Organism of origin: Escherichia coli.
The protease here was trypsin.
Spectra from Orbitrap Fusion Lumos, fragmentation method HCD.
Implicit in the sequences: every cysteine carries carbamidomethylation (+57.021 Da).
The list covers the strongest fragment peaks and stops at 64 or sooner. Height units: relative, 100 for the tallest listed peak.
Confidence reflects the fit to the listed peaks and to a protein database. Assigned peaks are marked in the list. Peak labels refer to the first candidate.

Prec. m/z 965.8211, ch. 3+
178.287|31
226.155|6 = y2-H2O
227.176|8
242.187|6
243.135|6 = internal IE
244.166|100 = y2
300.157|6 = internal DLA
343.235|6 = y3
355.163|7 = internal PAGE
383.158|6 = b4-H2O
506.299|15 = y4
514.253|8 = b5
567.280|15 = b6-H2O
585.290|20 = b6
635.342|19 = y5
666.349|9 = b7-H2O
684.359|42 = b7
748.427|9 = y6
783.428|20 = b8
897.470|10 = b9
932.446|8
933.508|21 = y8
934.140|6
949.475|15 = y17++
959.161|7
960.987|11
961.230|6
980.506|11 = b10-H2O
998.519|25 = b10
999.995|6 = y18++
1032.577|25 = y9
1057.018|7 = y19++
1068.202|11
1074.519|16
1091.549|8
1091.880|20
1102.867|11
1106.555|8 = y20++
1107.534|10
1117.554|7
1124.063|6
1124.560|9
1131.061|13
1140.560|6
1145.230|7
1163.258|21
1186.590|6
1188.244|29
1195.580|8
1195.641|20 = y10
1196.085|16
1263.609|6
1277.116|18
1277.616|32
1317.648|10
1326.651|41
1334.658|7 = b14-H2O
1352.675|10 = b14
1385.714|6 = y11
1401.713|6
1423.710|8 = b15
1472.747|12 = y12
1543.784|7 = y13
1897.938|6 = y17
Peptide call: EVGDLAVVNTPAGEASW[Trp->Kynurenin]YVNAIEYVKP [good, 90%]
Modified residues: oxidation to kynurenine on W17
Elemental formula: C131H199N31O43
Calculated monoisotopic mass: 2894.4338 Da
Precursor mass error: +2.6 ppm
Intensity explained: 56%
Cleavages seen: 17 of 26
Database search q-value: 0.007
Observed mass: 2894.441 Da
Order taken from the database: E1-L5, P11-E14, N20-A21, K26-P27